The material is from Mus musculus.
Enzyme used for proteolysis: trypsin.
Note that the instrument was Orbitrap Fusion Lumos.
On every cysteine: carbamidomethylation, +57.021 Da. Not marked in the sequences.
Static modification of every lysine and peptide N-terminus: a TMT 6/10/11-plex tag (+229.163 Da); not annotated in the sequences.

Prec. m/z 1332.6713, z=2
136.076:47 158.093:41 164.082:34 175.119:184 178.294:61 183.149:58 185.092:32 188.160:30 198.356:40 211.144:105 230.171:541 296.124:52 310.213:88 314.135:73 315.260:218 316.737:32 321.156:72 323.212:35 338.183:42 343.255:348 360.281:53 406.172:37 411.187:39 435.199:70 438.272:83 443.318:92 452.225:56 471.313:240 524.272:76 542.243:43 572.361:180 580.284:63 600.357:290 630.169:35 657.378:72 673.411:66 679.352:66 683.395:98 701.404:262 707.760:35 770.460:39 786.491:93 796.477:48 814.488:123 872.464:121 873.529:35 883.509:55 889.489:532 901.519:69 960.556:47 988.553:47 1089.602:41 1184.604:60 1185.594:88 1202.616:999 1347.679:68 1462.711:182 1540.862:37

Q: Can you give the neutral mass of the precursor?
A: 2663.328 Da, where the mass equals 2 times (m/z − 1.00728).

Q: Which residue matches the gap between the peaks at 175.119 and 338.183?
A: Between the peaks lies a gap of 163.064, matching tyrosine (Y), for which the residue mass is 163.063.

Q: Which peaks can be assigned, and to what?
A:
y1 +R: 175.12
y2 +Y: 338.18
y3 +N: 452.23
y4 +Q: 580.28
y5 +V: 679.35
y7 +PL: 889.49
y10 +PSE: 1202.62
b1 +L: 343.26
b2 +Q: 471.31
b3 +E: 600.36
b4 +T: 701.40
b5 +L: 814.49
b6 +S: 901.52
b7 +S: 988.55
b8 +T: 1089.60
b10 +EE: 1347.68
b11 +D: 1462.71
y1-NH3: 158.09
y2-NH3: 321.16
y3-NH3: 435.20
y7-NH3: 872.46
y10-H2O: 1184.60
y10-NH3: 1185.59
b4-H2O: 683.40
b5-H2O: 796.48
b6-H2O: 883.51
a1: 315.26
a2: 443.32
a3: 572.36
a4: 673.41
a5: 786.49
a6: 873.53
a7: 960.56
int. PL-CO: 183.15
int. PS: 185.09
int. PL: 211.14
int. PSE-H2O: 296.12
int. PLV: 310.21
int. PSE: 314.14
int. QNY: 406.17
int. PSEP: 411.19
int. PLVQ: 438.27
int. PSEPL: 524.27
immonium Y: 136.08
intact tag: 230.17

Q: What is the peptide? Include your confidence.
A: LQETLSSTEEDPSEPLVQNYR
Confidence: 0.99
Runners-up: n/a

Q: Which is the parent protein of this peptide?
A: Carbonic anhydrase 14 (Ca14, Q9WVT6), residues 244 to 264.

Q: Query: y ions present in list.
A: y1, y2, y3, y4, y5, y7 and y10.

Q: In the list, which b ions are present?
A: b1, b2, b3, b4, b5, b6, b7, b8, b10 and b11.